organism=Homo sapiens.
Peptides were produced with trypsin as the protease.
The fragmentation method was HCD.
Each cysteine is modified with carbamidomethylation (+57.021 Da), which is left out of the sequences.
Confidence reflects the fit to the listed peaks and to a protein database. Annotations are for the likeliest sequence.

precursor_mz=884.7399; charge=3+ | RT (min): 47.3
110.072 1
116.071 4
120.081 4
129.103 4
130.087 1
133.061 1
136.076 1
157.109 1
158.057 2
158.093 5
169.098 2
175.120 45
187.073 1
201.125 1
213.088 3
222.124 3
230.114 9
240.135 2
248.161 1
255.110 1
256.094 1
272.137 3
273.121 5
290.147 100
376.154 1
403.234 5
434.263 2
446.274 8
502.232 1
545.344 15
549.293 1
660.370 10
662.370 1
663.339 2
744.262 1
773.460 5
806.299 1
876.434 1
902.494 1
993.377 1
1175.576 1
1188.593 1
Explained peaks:
mz,ion
175.120,y1
545.344,y5
660.370,y6
446.274,y4
158.093,y1-NH3
773.460,y7
110.072,imm. H
157.109,y1-H2O
902.494,y8
Best match: M(ox)KNSCIVCNMGHSNTEIDVASLR [55%] / MKNSCIVCNM(ox)GHSNTEIDVASLR [35%]
The peaks do not settle the modification site.
Protein: Adenosylhomocysteinase 3 (AHCYL2, Q96HN2) | Protein positions: 469-491 | Organism: Homo sapiens | Neutral mass: 2651.198 Da